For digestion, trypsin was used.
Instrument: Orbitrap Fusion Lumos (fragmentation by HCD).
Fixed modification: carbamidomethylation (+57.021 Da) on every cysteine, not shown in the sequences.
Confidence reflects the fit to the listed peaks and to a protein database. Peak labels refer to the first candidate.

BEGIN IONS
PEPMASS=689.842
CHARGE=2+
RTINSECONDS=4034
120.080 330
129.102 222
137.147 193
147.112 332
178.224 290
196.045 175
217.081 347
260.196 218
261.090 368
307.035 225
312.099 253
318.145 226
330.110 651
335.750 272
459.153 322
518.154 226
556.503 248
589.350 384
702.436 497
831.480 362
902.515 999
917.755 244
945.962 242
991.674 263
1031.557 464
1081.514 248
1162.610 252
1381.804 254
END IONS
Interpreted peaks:
m/z 147.11: y_1 +K
m/z 260.20: y_2 +L
m/z 589.35: y_5 +ESL
m/z 702.44: y_6 +I
m/z 831.48: y_7 +E
m/z 902.52: y_8 +A
m/z 1031.56: y_9 +E
m/z 1162.61: y_10 +M
m/z 217.08: b_2 +ES
m/z 129.10: y_1-H2O
m/z 330.11: b_3-H2O
m/z 459.15: b_4-H2O
m/z 261.09: internal-ME
What it could be: {"ESMEAEIESLLK": "high"}
Elemental formula: C58H99N13O23S | Monoisotopic mass: 1377.6697 Da | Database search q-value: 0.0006 | Peptide ends: one end was not made by the enzyme